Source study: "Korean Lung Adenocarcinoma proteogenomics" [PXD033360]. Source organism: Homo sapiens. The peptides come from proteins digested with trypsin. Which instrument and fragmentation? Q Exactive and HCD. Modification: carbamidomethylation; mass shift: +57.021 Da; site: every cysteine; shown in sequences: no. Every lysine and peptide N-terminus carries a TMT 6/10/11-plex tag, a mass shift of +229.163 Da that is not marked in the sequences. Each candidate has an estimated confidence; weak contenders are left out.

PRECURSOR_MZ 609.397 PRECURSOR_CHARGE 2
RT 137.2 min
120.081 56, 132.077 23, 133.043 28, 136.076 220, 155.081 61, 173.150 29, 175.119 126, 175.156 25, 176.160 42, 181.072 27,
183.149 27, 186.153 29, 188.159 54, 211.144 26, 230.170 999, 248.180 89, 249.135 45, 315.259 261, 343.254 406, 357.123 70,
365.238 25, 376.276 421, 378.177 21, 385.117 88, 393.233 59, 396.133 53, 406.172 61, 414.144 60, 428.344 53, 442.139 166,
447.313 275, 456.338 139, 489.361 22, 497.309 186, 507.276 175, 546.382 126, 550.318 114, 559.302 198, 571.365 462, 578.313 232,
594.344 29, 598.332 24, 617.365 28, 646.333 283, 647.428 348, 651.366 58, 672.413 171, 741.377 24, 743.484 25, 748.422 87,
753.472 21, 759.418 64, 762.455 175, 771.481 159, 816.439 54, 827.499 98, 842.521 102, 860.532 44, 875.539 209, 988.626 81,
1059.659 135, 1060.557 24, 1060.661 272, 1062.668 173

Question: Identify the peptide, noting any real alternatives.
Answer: LIDTVAK (confidence 0.99)

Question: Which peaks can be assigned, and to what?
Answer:
230.170 whole tag
571.365 b3
376.276 y1
343.254 b1
647.428 y4
447.313 y2
315.259 a1
875.539 y6
762.455 y5
672.413 b4
771.481 b5
456.338 b2
546.382 y3
842.521 b6
428.344 a2
743.484 a5
753.472 b5-H2O

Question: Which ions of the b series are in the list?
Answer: b1, b2, b3, b4, b5 and b6.

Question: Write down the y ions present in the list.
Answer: y1, y2, y3, y4, y5 and y6.

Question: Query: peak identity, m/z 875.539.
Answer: m/z 875.539, ion y6, the last 6 residues (IDTVAK), charge 1+.

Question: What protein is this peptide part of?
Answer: Exocyst complex component 6B (EXOC6B, Q9Y2D4), residues 794 to 800.